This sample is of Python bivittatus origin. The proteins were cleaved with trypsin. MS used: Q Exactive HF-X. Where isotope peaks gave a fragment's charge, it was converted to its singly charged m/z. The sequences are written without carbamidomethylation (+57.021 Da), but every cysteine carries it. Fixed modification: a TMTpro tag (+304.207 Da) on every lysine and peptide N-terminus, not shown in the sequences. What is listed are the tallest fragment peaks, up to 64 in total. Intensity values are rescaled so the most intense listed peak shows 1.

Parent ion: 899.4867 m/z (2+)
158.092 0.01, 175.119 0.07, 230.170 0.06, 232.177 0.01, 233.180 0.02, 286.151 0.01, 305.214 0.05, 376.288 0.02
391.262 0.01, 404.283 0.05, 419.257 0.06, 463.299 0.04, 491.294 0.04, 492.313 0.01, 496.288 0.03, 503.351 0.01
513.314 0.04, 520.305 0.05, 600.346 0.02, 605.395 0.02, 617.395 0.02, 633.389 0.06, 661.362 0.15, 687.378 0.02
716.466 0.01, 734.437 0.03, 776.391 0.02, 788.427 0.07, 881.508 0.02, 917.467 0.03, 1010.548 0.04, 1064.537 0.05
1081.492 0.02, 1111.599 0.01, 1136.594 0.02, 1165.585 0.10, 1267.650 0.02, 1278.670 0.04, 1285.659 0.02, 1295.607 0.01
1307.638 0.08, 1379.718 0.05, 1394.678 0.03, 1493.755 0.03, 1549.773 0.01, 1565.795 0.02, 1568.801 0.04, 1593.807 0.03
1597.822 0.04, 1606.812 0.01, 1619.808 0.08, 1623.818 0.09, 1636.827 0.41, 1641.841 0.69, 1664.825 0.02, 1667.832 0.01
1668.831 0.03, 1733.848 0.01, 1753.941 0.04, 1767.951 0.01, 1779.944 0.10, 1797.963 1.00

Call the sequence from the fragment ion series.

For precursor m/z 899.4867 and charge 2+: neutral mass 1796.959 Da.

The y series is read from the C-terminus and starts from water plus a proton (19.018):
y1 175.119: +156.101 = R
y 513.314: +338.195 = a gap, left open
y 600.346: +87.032 = S
y 687.378: +87.032 = S
y 788.427: +101.049 = T
y 917.467: +129.040 = E
y 1064.537: +147.070 = F
y 1165.585: +101.048 = T
y 1278.670: +113.085 = L/I
y 1379.718: +101.048 = T
From the last y ion up to MH+: 418.25 = N with the terminal +304.21

b ladder, starting at 1.007 for a proton, read from the N-terminus:
b1 419.257: +418.250 = N with the terminal +304.21
b2 520.305: +101.048 = T
b3 633.389: +113.084 = L/I
b4 734.437: +101.048 = T
b5 881.508: +147.071 = F
b6 1010.548: +129.040 = E
b7 1111.599: +101.051 = T
b9 1285.659: +174.060 = a mass that would fit S + S

Result: NTLTFETSS(338.195 Da)R, incomplete where a mass is shown. L = Leu or Ile.

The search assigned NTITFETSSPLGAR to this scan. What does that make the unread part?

- PLGA: calculated 338.195, observed 338.195
The whole peptide comes to 1796.959 Da, against 1796.959 measured.

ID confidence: 99%
Annotated peaks: {"158.092": "y1-NH3", "175.119": "y1", "286.151": "y3-NH3", "305.214": "tag ion", "391.262": "a1", "419.257": "b1", "492.313": "a2", "496.288": "y5-NH3", "513.314": "y5", "520.305": "b2", "600.346": "y6", "605.395": "a3", "633.389": "b3", "687.378": "y7", "734.437": "b4", "788.427": "y8", "881.508": "b5", "917.467": "y9", "1010.548": "b6", "1064.537": "y10", "1111.599": "b7", "1165.585": "y11", "1267.650": "b9-H2O", "1278.670": "y12", "1285.659": "b9", "1379.718": "y13", "1797.963": "precursor"}